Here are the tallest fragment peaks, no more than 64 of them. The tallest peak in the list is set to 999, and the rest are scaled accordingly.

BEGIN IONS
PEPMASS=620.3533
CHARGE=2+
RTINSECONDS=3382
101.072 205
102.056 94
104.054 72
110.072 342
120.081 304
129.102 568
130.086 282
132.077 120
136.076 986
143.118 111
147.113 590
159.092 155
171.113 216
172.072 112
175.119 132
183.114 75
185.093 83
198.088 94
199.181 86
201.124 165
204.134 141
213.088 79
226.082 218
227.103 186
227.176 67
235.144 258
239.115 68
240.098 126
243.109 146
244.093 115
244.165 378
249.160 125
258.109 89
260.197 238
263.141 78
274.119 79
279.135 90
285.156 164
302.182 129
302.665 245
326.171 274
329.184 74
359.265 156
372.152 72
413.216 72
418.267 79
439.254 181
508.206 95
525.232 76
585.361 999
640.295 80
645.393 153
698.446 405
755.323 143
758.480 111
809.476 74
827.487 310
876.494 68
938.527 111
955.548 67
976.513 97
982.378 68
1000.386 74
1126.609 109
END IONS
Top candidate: LGNQELPEVLK
Match probability: 0.99
Not ruled out: none found
PTMs: none; Monoisotopic mass: 1238.6871 Da; Precursor error: +4.0 ppm; Share of listed intensity explained: 46%; Precursor neutral mass: 1238.692 Da; Order not shown by the fragments: P7-E8
Identified fragments:
- y1, 147.113
- y2, 260.197
- y3, 359.265
- y5, 585.361
- y6, 698.446
- y7, 827.487
- y8, 955.548
- y10, 1126.609
- b2, 171.113
- b3, 285.156
- b4, 413.216
- y1-H2O, 129.102
- y1-NH3, 130.086
- y7-H2O, 809.476
- y8-NH3, 938.527
- b5-NH3, 525.232
- a2, 143.118
- PEV internal, 326.171
- NQE internal, 372.152
- LPEV internal, 439.254
- imm Q, 101.072
- imm E, 102.056

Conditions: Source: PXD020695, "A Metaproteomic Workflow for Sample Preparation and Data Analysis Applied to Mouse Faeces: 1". Proteolytic enzyme: trypsin. The mass spectrometer used was Q Exactive HF, with HCD as the fragmentation method.